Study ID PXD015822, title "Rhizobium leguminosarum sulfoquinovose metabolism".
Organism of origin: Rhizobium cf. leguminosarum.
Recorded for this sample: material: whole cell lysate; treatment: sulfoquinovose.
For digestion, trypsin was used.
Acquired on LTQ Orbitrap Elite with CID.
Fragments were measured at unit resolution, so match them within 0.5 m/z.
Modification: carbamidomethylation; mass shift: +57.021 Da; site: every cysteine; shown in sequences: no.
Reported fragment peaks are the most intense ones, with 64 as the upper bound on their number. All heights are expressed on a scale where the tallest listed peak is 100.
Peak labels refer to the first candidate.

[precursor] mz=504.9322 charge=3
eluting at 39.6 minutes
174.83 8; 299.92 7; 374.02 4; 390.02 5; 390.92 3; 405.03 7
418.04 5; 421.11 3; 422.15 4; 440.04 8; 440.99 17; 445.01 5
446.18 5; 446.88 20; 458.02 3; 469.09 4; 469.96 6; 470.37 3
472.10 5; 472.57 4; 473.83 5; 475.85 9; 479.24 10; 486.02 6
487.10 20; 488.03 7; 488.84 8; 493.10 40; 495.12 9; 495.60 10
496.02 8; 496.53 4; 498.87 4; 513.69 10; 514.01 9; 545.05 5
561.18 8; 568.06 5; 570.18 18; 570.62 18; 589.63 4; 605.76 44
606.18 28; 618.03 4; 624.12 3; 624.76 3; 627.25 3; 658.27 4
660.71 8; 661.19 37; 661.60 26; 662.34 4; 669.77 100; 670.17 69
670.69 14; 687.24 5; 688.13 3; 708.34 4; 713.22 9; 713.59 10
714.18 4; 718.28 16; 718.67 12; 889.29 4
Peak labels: 487.10: b5, 488.03: b5 isotope, 513.69: y9++, 570.62: y10++, 605.76: y11++, 658.27: y6, 669.77: y12++, 713.59: y13++
Possible peptides:
- SSQAIHACLVEGLK, 0.99
Intensity explained: 28% | Bond coverage: 6 of 13 | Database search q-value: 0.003 | Order taken from the database: H6-C8, L9-K14